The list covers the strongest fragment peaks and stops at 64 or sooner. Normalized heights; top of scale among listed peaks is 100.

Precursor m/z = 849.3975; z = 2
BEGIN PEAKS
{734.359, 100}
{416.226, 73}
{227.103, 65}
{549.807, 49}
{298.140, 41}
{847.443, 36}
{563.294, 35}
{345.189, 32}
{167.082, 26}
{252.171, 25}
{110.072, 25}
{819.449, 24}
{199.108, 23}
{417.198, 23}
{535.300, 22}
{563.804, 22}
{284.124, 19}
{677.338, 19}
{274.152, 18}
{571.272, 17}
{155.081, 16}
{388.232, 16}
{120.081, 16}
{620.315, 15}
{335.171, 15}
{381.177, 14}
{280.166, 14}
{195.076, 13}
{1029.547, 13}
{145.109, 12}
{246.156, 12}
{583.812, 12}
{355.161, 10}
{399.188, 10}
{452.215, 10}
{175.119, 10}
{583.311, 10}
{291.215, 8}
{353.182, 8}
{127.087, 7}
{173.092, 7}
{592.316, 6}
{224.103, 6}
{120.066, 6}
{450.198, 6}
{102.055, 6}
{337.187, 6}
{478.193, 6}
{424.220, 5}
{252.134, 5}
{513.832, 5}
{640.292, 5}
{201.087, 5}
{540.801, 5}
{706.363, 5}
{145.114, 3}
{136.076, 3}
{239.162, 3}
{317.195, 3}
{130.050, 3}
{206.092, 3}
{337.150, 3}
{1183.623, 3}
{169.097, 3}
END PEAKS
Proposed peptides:
- [iTRAQ4plex]-EAAFGGGLLS[Phospho]PGPEAT 99%
Modifications: an iTRAQ 4-plex tag on the N-terminus and phosphorylation on S10
Elemental formula: C69[13C]3H113N17[15N]O27P
Monoisotopic mass: 1696.7831 Da
Explained intensity: 71%
Cleavages seen: 11 of 15
Protein: Transcription factor RelB (Relb, Q04863)
Residues: 543-558
Peak annotations:
mz,ion
120.066,y(1)
417.198,y(4)
571.272,y(6)
274.152,b(1)
345.189,b(2)
416.226,b(3)
563.294,b(4)
620.315,b(5)
677.338,b(6)
734.359,b(7)
847.443,b(8)
102.055,y(1)-H2O
173.092,y(2)-H2O
399.188,y(4)-H2O
640.292,y(7)-H3PO4
1029.547,b(10)-H3PO4
1183.623,b(12)-H3PO4
246.156,a(1)
317.195,a(2)
388.232,a(3)
535.300,a(4)
706.363,a(7)
819.449,a(8)
127.087,internal PG-CO
155.081,internal PG
199.108,internal PE-CO
201.087,internal EA
227.103,internal PE
252.134,internal PGP
284.124,internal GPE
298.140,internal PEA
355.161,internal GPEA
381.177,internal PGPE
452.215,internal PGPEA
120.081,immonium F
145.109,whole tag

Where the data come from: The biological material was derived from Mus musculus. The sample: material: primary astrocytes; extract: singly phosphorylated peptides; fraction: 2. Digestion was done with trypsin. Spectra were acquired on Q Exactive.